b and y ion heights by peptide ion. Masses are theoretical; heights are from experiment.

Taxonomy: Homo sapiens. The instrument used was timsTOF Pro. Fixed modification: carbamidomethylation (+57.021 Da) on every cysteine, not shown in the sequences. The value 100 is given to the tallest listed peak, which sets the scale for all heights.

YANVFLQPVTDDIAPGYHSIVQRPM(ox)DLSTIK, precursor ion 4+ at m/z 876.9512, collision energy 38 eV
{235.11, 44} = b2
{260.20, 42} = y2
{349.15, 29} = b3
{361.24, 27} = y3
{448.22, 77} = b4
{448.28, 11} = y4
{561.36, 20} = y5
{595.29, 100} = b5
{652.36, 39} = y11^2
{708.37, 47} = b6
{708.90, 35} = y12^2
{820.94, 36} = y14^2
{836.43, 64} = b7
{902.47, 18} = y15^2
{920.48, 17} = y8
{930.99, 48} = y16^2
{933.48, 89} = b8
{979.51, 52} = y17^2
{1015.03, 39} = y18^2
{1032.55, 48} = b9
{1071.57, 45} = y19^2
{1076.58, 22} = y9
{1101.55, 27} = b20^2
{1186.60, 67} = y21^2
{1237.12, 38} = y22^2
{1286.66, 16} = y23^2
{1335.18, 45} = y24^2
{1363.65, 17} = b12
{1399.21, 25} = y25^2

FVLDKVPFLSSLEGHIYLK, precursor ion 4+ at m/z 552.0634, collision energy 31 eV
{247.14, 100} = b2
{260.20, 21} = y2
{337.21, 79} = y5^2
{360.23, 57} = b3
{365.72, 64} = y6^2
{423.26, 46} = y3
{430.24, 93} = y7^2
{475.26, 50} = b4
{530.30, 37} = y9^2
{536.34, 64} = y4
{573.81, 31} = y10^2
{603.35, 21} = b5
{617.35, 8} = b11^2
{673.40, 41} = y5
{702.42, 50} = b6
{730.42, 40} = y6
{752.41, 53} = y13^2
{799.47, 48} = b7
{859.47, 48} = y7
{972.55, 9} = y8
{1059.58, 9} = y9
{1146.62, 45} = y10
{1259.70, 43} = y11

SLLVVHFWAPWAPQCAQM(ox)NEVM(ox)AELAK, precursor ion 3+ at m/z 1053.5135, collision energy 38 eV
{314.21, 43} = b3
{331.23, 56} = y3
{460.28, 39} = y4
{512.34, 7} = b5
{531.31, 43} = y5
{575.82, 52} = b10^2
{584.27, 62} = y10^2
{648.30, 46} = y11^2
{649.40, 28} = b6
{678.35, 40} = y6
{683.82, 43} = y12^2
{704.38, 44} = b12^2
{777.42, 50} = y7
{796.47, 26} = b7
{816.94, 32} = b14^2
{876.39, 100} = y15^2
{896.95, 23} = b15^2
{906.46, 30} = y8
{911.91, 60} = y16^2
{982.55, 57} = b8
{996.50, 36} = b17^2
{1020.50, 16} = y9
{1053.48, 92} = y18^2
{1053.59, 28} = b9
{1070.02, 10} = b18^2
{1088.99, 35} = y19^2
{1127.04, 46} = b19^2
{1167.54, 27} = y10
{1336.72, 9} = b11
{1350.13, 34} = b23^2
{1366.63, 20} = y12
{1407.76, 38} = b12
{1414.65, 42} = b24^2
{1423.17, 49} = y24^2
{1471.20, 41} = b25^2
{1506.71, 27} = b26^2
{1632.87, 21} = b14

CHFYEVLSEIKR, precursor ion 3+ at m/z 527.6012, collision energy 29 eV
{298.10, 52} = b2
{303.21, 32} = y2
{316.69, 46} = y5^2
{369.14, 29} = b5^2
{373.23, 39} = y6^2
{416.30, 20} = y3
{422.77, 25} = y7^2
{445.17, 27} = b3
{545.34, 24} = y4
{608.23, 9} = b4
{632.37, 100} = y5
{642.35, 12} = y10^2
{710.88, 30} = y11^2
{737.27, 49} = b5
{745.46, 38} = y6
{836.34, 22} = b6
{844.53, 18} = y7
{949.42, 24} = b7
{973.57, 24} = y8

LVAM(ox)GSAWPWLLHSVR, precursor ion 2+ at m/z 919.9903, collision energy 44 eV
{213.16, 65} = b2
{274.19, 57} = y2
{284.20, 71} = b3
{361.22, 75} = y3
{431.23, 49} = b4
{488.25, 35} = b5
{498.28, 94} = y4
{575.29, 29} = b6
{611.36, 71} = y5
{646.32, 20} = b7
{724.45, 36} = y6
{832.40, 35} = b8
{910.53, 50} = y7
{929.45, 28} = b9
{1007.58, 100} = y8
{1115.53, 16} = b10
{1193.66, 46} = y9
{1264.69, 44} = y10
{1351.73, 29} = y11
{1408.75, 16} = y12

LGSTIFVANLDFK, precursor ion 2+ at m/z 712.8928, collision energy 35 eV
{258.14, 20} = b3
{294.18, 22} = y2
{359.19, 46} = b4
{409.21, 32} = y3
{472.28, 34} = b5
{522.29, 52} = y4
{619.34, 16} = b6
{636.34, 30} = y5
{707.37, 94} = y6
{718.41, 32} = b7
{789.45, 4} = b8
{806.44, 74} = y7
{903.49, 16} = b9
{953.51, 100} = y8
{1016.58, 9} = b10
{1066.59, 17} = y9
{1131.60, 15} = b11
{1167.64, 12} = y10
{1254.67, 19} = y11
{1311.69, 4} = y12